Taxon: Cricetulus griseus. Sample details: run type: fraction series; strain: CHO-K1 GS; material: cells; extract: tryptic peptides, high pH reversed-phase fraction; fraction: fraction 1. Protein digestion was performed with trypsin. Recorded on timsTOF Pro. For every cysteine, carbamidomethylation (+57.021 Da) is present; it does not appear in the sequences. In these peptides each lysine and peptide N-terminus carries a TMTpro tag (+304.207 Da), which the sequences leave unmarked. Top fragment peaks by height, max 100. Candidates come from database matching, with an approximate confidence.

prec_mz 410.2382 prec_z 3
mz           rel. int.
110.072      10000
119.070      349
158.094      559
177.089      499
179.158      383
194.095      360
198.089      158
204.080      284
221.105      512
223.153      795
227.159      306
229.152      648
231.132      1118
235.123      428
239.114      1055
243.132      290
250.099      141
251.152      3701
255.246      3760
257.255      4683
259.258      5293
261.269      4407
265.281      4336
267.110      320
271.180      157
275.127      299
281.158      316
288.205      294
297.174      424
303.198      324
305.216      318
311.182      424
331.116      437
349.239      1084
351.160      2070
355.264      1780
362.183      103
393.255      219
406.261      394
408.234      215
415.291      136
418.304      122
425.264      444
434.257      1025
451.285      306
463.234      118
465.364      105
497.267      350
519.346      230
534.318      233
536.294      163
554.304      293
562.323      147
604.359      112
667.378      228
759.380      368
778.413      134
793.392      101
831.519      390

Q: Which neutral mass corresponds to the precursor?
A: 1227.693 Da [(m/z − 1.00728) × 3].

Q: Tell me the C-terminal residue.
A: Arginine, i.e. R.

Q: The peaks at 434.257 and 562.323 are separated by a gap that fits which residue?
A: With a residue mass of 128.059, glutamine (Q) matches the gap of 128.066.

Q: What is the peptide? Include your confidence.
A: EQLEHIR (95%)

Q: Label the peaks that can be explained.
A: 110.072 (imm(H)); 434.257 (b1); 158.094 (y1-NH3); 425.264 (y3); 406.261 (a1); 305.216 (whole tag); 288.205 (y2); 554.304 (y4); 534.318 (a2); 667.378 (y5); 408.234 (y3-NH3); 536.294 (y4-H2O); 271.180 (y2-NH3); 562.323 (b2); 778.413 (y6-NH3)